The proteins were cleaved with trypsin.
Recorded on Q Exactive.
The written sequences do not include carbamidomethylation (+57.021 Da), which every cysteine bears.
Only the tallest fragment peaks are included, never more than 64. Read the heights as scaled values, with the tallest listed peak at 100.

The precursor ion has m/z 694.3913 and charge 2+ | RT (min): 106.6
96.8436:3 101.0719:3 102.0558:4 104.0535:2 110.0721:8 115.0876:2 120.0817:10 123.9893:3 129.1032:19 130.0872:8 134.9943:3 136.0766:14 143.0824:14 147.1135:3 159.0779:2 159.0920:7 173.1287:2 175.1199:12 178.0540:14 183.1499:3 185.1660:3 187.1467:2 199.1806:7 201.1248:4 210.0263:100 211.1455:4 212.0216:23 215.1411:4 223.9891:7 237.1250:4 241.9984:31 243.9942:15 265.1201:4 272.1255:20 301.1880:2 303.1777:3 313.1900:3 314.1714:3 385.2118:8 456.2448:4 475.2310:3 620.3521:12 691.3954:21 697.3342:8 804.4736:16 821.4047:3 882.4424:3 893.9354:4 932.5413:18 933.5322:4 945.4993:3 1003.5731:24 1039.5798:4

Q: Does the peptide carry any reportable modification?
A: None to report.

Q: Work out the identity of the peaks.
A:
175.1199 → y1 +R
303.1777 → y2 +Q
620.3521 → y5 +GFI
691.3954 → y6 +A
804.4736 → y7 +I
932.5413 → y8 +Q
1003.5731 → y9 +A
143.0824 → b2 +AA
272.1255 → b3 +E
385.2118 → b4 +L
456.2448 → b5 +A
115.0876 → a2
313.1900 → internal LAQ
314.1714 → internal AEL
101.0719 → imm. Q
102.0558 → imm. E
120.0817 → imm. F

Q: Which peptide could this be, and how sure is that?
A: AAELAQIAGFIQR (0.99)